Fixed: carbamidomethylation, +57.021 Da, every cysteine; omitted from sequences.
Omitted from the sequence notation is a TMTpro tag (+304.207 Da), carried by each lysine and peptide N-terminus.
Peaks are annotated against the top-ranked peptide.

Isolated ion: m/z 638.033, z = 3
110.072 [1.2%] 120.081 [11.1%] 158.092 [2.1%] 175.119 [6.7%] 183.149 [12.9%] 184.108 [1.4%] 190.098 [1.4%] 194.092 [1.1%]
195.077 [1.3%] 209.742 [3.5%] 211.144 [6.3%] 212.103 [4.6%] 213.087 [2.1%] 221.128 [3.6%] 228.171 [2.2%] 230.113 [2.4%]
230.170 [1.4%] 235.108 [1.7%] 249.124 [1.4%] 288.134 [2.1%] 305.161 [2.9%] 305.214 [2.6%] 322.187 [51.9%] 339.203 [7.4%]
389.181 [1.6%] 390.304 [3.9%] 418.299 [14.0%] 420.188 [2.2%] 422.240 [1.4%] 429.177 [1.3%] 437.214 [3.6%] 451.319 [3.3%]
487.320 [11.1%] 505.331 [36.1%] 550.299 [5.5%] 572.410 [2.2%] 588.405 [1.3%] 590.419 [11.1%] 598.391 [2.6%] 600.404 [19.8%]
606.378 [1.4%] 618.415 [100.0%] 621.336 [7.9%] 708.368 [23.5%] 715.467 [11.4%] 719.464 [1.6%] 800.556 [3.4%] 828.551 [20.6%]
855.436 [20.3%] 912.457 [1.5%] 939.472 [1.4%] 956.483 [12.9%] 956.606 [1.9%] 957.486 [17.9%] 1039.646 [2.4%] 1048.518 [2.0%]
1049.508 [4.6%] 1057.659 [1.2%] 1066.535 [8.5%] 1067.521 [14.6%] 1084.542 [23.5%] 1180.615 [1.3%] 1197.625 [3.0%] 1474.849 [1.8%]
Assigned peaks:
* 175.12 = y1 +R
* 322.19 = y2 +F
* 437.21 = y3 +N(+0.98)
* 550.30 = y4 +I
* 621.34 = y5 +A
* 708.37 = y6 +S
* 855.44 = y7 +F
* 956.48 = y8 +T
* 1084.54 = y9 +Q
* 1197.63 = y10 +I
* 418.30 = b1 +I
* 505.33 = b2 +S
* 618.42 = b3 +L
* 715.47 = b4 +P
* 828.55 = b5 +I
* 956.61 = b6 +Q
* 1057.66 = b7 +T
* 158.09 = y1-NH3
* 305.16 = y2-NH3
* 420.19 = y3-NH3
* 1066.54 = y9-H2O
* 1067.52 = y9-NH3
* 487.32 = b2-H2O
* 600.40 = b3-H2O
* 1039.65 = b7-H2O
* 390.30 = a1
* 590.42 = a3
* 800.56 = a5
* 183.15 = internal LP-CO
* 211.14 = internal LP
* 212.10 = internal QT-H2O
* 221.13 = internal TF-CO
* 230.11 = internal QT
* 235.11 = internal FS
* 249.12 = internal TF
* 339.20 = internal PIQ
* 120.08 = Imm-F
* 305.21 = intact tag
Candidates, best first:
#1 ISLPIQTFSAIN(+0.98)FR | 0.99
Molecular formula: C83[13C]7H143N19[15N]2O24; Intensity explained: 88%; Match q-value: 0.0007; Protein match: Desmin (DES, A0A9F2KTA2); Position in protein: 405-418; Measured neutral mass: 1911.077 Da; Residues the ladder does not order: none

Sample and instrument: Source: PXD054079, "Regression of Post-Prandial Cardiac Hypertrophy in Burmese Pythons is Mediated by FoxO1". Sampled organism(s): Python bivittatus. Proteins were subjected to digestion with trypsin. The data come from Q Exactive HF-X. Fragment m/z values are singly charged equivalents where a charge could be assigned, and as recorded otherwise.